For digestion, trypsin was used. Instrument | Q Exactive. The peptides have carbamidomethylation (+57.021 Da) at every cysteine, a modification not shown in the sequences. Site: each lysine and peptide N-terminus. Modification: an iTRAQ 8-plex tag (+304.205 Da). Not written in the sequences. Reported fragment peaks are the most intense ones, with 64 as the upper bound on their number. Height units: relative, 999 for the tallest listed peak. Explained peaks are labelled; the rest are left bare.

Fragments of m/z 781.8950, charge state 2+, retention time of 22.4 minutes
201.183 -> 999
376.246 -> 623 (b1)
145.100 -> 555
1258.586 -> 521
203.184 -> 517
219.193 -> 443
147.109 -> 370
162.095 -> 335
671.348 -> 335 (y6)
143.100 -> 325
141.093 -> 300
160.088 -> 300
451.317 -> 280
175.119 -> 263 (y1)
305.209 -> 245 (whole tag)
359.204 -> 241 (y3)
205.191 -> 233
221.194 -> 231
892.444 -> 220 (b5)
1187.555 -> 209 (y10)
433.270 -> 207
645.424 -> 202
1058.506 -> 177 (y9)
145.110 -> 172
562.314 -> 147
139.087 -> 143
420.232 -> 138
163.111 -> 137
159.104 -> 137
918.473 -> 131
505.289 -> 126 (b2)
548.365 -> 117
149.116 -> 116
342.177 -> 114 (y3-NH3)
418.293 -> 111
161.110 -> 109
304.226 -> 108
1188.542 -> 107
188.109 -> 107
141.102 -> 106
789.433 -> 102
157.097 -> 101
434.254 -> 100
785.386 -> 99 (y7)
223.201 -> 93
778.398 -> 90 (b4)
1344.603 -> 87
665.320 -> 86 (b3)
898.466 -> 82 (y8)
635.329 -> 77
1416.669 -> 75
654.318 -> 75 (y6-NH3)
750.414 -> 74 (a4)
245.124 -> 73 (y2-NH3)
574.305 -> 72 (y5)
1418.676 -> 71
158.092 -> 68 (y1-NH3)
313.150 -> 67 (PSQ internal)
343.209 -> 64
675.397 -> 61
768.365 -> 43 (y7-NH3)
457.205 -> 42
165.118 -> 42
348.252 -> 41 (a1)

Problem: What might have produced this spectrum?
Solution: AECLNPSQPSR [almost certain]